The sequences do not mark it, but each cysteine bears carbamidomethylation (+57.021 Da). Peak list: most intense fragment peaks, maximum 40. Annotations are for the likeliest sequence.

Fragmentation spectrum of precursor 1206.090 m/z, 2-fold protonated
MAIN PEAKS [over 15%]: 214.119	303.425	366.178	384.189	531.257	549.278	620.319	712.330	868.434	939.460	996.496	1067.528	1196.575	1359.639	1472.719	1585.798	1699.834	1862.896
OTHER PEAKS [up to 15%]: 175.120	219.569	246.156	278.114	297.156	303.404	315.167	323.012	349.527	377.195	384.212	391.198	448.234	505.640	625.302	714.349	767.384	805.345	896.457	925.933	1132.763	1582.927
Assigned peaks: 1359.639 (y12+), 1472.719 (y13+), 939.460 (b8+), 531.257 (b5-H2O+), 1196.575 (y11+), 1067.528 (y10+), 384.189 (b4-H2O+), 549.278 (y5+), 868.434 (y8+), 1862.896 (b16+), 1585.798 (y14+), 996.496 (y9+), 620.319 (y6+), 1699.834 (y15+), 214.119 (b2+), 712.330 (b6+), 175.120 (y1+), 315.167 (b3+), 297.156 (b3-H2O+), 767.384 (y7+), 246.156 (y2+), 391.198 (int(YNL)), 448.234 (y4+), 377.195 (y3+), 278.114 (int(YN))
Candidate peptides:
1) (+43.01)-AVTSFYNLIYEAQTFATAMAR (more likely than not, 80%)
2) anything else (less likely, 20%)
Neutral mass: 2410.165 Da

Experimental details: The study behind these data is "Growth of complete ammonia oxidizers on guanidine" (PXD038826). The sample material stems from Candidatus Nitrospira inopinata. The peptides come from proteins digested with trypsin. Acquired on Q Exactive HF with HCD.